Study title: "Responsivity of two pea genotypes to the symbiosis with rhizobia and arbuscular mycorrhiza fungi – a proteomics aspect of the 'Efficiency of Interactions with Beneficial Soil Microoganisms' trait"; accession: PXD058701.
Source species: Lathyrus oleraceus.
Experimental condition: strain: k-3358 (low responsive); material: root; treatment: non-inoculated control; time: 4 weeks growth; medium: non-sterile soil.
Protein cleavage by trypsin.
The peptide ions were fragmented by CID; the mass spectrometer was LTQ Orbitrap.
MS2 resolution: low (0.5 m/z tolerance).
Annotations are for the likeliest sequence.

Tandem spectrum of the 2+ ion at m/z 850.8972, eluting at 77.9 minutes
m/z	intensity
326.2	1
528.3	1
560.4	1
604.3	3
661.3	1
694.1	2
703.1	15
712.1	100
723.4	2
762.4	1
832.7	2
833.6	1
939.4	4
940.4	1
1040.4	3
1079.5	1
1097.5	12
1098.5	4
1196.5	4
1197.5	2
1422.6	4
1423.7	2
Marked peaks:
723.4: y6
939.4: y8
1040.4: y9
1097.5: y10
1196.5: y11
1422.6: y13
712.1: y13^2
604.3: b5
661.3: b6
762.4: b7
1079.5: y10-18
703.1: y13-18^2
940.4: y8 iso1
1098.5: y10 iso1
1197.5: y11 iso1
1423.7: y13 iso1
Top hit: FMPEVGTSEYNDLAK
How sure: 99%
Mods: none | Monoisotopic mass: 1699.7763 Da | Bond coverage: 6 of 14 | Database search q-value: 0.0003 | Measured neutral mass: 1699.780 Da | Order not shown by the fragments: F1-M2, P3-E4, S8-E9, Y10-K15